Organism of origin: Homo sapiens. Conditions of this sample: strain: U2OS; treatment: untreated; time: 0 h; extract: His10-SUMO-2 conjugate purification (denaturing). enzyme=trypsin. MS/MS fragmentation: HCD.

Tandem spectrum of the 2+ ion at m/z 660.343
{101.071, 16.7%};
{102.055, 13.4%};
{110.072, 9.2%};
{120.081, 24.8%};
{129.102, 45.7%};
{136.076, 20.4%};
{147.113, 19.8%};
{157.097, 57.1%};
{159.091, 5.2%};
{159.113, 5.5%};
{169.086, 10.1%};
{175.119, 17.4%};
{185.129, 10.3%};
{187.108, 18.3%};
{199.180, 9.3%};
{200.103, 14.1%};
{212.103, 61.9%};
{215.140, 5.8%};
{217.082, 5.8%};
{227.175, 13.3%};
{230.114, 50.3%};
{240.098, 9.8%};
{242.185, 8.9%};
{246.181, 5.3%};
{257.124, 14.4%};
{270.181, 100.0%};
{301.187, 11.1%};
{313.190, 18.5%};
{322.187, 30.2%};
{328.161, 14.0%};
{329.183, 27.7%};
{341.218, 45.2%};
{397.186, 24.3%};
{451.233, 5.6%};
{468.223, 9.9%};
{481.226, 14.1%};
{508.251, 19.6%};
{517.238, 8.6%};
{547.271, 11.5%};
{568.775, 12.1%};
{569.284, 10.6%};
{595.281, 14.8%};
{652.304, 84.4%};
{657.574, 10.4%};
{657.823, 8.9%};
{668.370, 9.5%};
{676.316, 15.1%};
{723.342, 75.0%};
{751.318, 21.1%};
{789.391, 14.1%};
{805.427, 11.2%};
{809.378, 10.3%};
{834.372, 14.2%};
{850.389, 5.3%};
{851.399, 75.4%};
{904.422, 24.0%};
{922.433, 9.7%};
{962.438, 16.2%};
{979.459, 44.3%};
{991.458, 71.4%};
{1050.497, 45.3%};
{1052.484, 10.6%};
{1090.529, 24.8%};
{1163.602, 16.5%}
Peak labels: 101.071: immonium Q, 102.055: immonium E, 120.081: immonium F, 129.102: a1, 157.097: b1, 175.119: y1, 185.129: internal LA, 200.103: internal AQ, 242.185: a2, 257.124: internal QQ, 270.181: b2, 322.187: y2, 328.161: internal AQQ, 341.218: b3, 451.233: y3, 481.226: y9-H2O++, 508.251: y4, 517.238: y10-NH3++, 595.281: y5, 652.304: y6, 668.370: b6, 723.342: y7, 834.372: y8-NH3, 851.399: y8, 962.438: y9-NH3, 979.459: y9, 1050.497: y10
Potential peptides:
  [Carbamyl]-LLAQQAGSGEFR (0.90)
Elemental formula: C56H90N18O19 | Calculated monoisotopic mass: 1318.6630 Da | From protein: Coiled-coil domain-containing protein 85C (CCDC85C, A6NKD9) | Location: 286-297 | Organism: Homo sapiens | Precursor neutral mass: 1318.671 Da | Residues whose order the peaks leave open: none